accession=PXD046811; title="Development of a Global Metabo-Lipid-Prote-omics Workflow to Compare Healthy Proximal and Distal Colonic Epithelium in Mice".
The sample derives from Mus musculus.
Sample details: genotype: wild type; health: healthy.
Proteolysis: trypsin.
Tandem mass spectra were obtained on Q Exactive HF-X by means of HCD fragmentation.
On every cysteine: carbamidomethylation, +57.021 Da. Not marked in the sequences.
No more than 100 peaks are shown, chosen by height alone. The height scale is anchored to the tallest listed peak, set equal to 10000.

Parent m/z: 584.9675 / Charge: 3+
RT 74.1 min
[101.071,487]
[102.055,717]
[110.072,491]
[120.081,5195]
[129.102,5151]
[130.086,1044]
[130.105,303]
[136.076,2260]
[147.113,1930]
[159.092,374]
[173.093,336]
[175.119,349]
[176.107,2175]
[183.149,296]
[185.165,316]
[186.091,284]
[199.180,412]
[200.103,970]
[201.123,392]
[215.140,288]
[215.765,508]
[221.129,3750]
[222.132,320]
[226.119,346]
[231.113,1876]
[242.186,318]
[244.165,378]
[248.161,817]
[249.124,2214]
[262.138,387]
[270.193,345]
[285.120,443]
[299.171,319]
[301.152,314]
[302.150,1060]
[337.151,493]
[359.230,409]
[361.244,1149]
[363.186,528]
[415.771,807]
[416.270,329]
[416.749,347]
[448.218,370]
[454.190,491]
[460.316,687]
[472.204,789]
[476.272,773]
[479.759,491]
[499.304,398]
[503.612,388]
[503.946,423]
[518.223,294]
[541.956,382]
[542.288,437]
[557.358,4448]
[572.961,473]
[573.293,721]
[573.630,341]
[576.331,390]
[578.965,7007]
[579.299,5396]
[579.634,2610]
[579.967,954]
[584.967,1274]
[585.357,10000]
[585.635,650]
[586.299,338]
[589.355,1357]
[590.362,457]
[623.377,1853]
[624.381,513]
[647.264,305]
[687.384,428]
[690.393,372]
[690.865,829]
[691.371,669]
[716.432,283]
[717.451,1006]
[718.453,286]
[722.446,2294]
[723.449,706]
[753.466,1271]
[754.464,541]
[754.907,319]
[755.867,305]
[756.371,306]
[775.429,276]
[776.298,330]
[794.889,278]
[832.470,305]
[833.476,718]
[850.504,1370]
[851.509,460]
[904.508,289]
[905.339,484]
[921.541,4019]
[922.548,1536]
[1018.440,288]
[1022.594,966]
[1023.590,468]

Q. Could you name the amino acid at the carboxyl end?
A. The residue is lysine (K).

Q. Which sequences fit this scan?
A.
#1 EDKYEEEIKILTDK, probability 99%

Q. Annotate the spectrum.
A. 578.965 -> prec-H2O+++; 579.299 -> prec-H2O+++ 13C; 129.102 -> y1-H2O; 579.634 -> prec-H2O+++ 13C2; 136.076 -> imm. Y; 147.113 -> y1; 589.355 -> y5; 584.967 -> prec+++; 130.086 -> y1-NH3; 717.451 -> y6; 579.967 -> prec-H2O+++ 13C3; 690.865 -> y11++; 415.771 -> y7++; 476.272 -> y4; 102.055 -> a1; 691.371 -> y11++ 13C; 363.186 -> y3; 905.339 -> b7-H2O; 590.362 -> y5 13C; 542.288 -> y13+++ 13C; 503.946 -> y12+++ 13C; 359.230 -> y6++; 503.612 -> y12+++; 262.138 -> y2; 541.956 -> y13+++; 173.093 -> y3-H2O++; 776.298 -> b6-H2O; 416.270 -> y7++ 13C; 754.907 -> y12++; 647.264 -> b5-H2O; 130.105 -> y1-H2O 13C; 518.223 -> b4-H2O; 1018.440 -> b8-H2O; 718.453 -> y6 13C; 794.889 -> b13-H2O++